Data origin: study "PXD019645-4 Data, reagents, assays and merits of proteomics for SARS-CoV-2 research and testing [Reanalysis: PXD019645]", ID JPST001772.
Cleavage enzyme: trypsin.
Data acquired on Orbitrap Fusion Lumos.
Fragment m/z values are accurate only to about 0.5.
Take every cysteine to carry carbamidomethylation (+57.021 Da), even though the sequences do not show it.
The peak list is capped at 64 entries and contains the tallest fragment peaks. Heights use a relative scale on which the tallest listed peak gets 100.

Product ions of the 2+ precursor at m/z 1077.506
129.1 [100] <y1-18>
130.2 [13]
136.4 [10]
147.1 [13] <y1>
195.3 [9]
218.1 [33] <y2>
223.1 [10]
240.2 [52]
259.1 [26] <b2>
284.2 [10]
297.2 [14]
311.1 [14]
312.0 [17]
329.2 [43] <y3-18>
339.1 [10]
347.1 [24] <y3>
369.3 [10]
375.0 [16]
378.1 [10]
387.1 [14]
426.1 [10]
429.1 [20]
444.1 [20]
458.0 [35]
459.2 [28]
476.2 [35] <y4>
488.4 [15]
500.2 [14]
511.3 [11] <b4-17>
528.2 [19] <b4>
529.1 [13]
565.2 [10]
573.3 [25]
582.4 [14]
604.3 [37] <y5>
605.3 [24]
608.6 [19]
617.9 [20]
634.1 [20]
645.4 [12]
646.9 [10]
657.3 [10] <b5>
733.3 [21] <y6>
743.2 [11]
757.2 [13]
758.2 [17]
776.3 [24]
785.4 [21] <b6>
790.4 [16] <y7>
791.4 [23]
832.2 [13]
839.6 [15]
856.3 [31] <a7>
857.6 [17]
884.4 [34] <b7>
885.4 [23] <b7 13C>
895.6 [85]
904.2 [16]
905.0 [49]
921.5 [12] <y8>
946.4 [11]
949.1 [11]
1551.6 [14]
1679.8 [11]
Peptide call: EELREQVYDAMGEKEEAK (prob. 99%)
Molecular formula: C90H144N24O35S
Calculated mass: 2152.9947 Da
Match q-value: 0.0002
Neutral mass: 2152.997 Da